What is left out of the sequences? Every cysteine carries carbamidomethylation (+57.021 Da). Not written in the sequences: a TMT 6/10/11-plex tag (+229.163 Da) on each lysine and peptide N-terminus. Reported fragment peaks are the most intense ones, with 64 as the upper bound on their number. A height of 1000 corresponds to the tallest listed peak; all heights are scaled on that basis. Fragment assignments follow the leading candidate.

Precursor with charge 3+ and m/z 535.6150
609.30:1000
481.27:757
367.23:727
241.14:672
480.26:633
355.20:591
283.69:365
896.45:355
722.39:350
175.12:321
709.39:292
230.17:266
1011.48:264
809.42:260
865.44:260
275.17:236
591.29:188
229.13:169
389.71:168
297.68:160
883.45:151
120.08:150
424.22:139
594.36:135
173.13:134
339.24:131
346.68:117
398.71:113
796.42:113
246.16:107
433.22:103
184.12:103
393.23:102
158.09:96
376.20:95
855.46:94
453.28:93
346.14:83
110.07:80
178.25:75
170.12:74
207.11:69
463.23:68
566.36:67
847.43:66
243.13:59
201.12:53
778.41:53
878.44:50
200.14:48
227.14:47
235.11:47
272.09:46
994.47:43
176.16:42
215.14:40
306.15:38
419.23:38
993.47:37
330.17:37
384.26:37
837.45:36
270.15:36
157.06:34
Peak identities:
110.07 H immonium
120.08 F immonium
158.09 y1-NH3
173.13 int. SI-CO
175.12 y1
184.12 b1 2+
201.12 int. SI
207.11 int. SF-CO
215.14 int. IE-CO
229.13 y2-NH3
230.17 whole tag
235.11 int. SF
241.14 b2 2+
243.13 int. IE
246.16 y2
297.68 b3 2+
306.15 int. SFA
330.17 int. SIE
339.24 a1
346.68 b4-NH3 2+
355.20 b4 2+
367.23 b1
376.20 y3-NH3
389.71 b5-H2O 2+
393.23 y3
398.71 b5 2+
433.22 b6-H2O 2+
453.28 a2
463.23 y4-NH3
480.26 y4
481.27 b2
566.36 a3
591.29 y5-H2O
594.36 b3
609.30 y5
709.39 b4
722.39 y6
778.41 b5-H2O
796.42 b5
809.42 y7
855.46 a6
865.44 b6-H2O
878.44 y8-H2O
883.45 b6
896.45 y8
993.47 y9-H2O
994.47 y9-H2O iso1
1011.48 y9
ID: HNLDSSIESFAR (99%)
Modifications: only the fixed ones
Elemental formula: C66[13C]4H110N19[15N]O23
Precursor mass error: +4.6 ppm
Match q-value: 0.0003
Source protein: Isocitrate dehydrogenase [NADP] (Dhaf_1523, B8FP50)
Position in protein: 181-192
Species: Desulfitobacterium hafniense
Neutral mass: 1603.823 Da
Peptide ends: one end was not made by the enzyme
Order not fixed by the main ion series: none

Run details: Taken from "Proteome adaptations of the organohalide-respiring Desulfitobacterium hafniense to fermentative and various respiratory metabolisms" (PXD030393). The biological source of the sample is Desulfitobacterium hafniense DCB-2. Sample details: strain: DCB-2; material: cells; extract: OFF-Gel peptide fraction; fraction: 04. Proteins were digested with trypsin. Fragmentation: HCD; instrument: Orbitrap Fusion Lumos.